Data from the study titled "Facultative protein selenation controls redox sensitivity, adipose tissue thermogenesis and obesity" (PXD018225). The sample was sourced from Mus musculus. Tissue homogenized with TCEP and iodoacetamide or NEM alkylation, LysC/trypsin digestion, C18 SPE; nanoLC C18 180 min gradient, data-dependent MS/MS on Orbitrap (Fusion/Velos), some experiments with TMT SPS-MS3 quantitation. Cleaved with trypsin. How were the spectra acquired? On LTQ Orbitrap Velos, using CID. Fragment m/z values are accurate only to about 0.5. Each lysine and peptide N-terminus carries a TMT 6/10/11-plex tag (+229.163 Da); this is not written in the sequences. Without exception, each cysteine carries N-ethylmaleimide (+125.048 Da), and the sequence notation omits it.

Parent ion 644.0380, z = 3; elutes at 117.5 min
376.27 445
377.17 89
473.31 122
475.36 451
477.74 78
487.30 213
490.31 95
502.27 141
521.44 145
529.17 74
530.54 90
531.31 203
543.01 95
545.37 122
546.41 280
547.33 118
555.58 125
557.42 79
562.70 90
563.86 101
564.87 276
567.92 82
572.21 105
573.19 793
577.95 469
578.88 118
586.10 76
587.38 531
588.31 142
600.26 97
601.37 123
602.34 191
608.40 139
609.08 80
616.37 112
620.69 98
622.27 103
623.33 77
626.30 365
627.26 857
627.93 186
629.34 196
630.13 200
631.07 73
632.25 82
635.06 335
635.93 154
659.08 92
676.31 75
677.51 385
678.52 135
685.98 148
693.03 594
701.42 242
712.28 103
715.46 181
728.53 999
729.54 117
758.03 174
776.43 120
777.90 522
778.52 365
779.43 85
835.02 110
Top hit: CDVIAQGIVMAVK
Certainty: 99%
Mods: only the fixed ones | Elemental formula: C80[13C]8H150N18[15N]2O23S2 | Theoretical neutral mass: 1929.0833 Da | Mass error: +4.6 ppm | Cleavages seen: 7 of 12 | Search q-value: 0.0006 | Protein match: Succinate--CoA ligase [ADP-forming] subunit beta, mitochondrial (Sucla2, Q9Z2I9) | Protein positions: 384-396 | Protein's organism: Mus musculus | Neutral mass: 1929.092 Da | Stretches of unproven order: C1-V3, I4-G7
Ions assigned:
376.27 445 y1
377.17 89 y1 13C
473.31 122 none
475.36 451 y2
477.74 78 none
487.30 213 none
490.31 95 none
502.27 141 none
521.44 145 b7^2
529.17 74 none
530.54 90 none
531.31 203 none
543.01 95 none
545.37 122 none
546.41 280 y3
547.33 118 y3 13C
555.58 125 none
557.42 79 none
562.70 90 none
563.86 101 none
564.87 276 none
567.92 82 none
572.21 105 none
573.19 793 b2 or y9^2
577.95 469 b8^2
578.88 118 none
586.10 76 none
587.38 531 none
588.31 142 none
600.26 97 none
601.37 123 none
602.34 191 none
608.40 139 none
609.08 80 none
616.37 112 none
620.69 98 none
622.27 103 none
623.33 77 none
626.30 365 none
627.26 857 b9^2
627.93 186 none
629.34 196 none
630.13 200 y10^2
631.07 73 none
632.25 82 none
635.06 335 none
635.93 154 none
659.08 92 none
676.31 75 none
677.51 385 y4
678.52 135 y4 13C
685.98 148 none
693.03 594 b10^2
701.42 242 none
712.28 103 none
715.46 181 none
728.53 999 b11^2
729.54 117 none
758.03 174 none
776.43 120 y5
777.90 522 b12^2
778.52 365 none
779.43 85 none
835.02 110 none